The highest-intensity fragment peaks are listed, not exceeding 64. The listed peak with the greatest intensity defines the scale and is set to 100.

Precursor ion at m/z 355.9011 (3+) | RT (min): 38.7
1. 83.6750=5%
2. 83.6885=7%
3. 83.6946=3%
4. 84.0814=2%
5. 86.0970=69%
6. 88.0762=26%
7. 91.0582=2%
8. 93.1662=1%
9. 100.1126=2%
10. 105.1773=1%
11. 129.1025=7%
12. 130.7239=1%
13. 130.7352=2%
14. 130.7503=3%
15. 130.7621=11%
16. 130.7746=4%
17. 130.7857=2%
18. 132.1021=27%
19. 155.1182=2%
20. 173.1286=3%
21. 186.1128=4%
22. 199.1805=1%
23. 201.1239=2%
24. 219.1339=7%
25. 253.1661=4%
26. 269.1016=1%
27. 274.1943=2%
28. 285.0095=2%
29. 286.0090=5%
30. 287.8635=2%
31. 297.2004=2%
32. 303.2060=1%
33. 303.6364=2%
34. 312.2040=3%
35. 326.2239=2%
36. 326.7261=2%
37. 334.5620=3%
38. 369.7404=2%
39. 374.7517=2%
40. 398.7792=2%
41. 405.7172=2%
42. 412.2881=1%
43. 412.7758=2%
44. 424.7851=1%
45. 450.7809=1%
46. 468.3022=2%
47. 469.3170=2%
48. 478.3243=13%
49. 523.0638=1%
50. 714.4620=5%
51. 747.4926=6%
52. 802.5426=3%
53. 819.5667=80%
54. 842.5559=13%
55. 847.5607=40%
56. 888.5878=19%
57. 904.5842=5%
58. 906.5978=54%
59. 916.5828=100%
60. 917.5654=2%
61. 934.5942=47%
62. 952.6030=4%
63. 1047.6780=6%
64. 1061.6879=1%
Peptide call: LRKPRPVSL
Chance of being right: 0.99
Modifications: none
Precursor mass error: -0.4 ppm
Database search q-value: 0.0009
Protein match: General transcription factor 3C polypeptide 1 (GTF3C1, Q12789)
Species: Homo sapiens
Order not fixed by the main ion series: R2-R5
Fragment annotation:
  84.0814 imm(K-NH3)
  86.0970 imm(L/I)
  132.1021 y1+
  201.1239 y2-H2O+
  219.1339 y2+
  253.1661 b2-NH3+
  326.2239 b5++
  374.7517 b6++
  819.5667 a7+
  847.5607 b7+
  906.5978 a8+
  916.5828 b8-H2O+
  917.5654 b8-NH3+
  934.5942 b8+
  952.6030 y8+

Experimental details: Taxonomy: Homo sapiens. Protease treatment was omitted before the peptides were measured. Which instrument? orbitrap.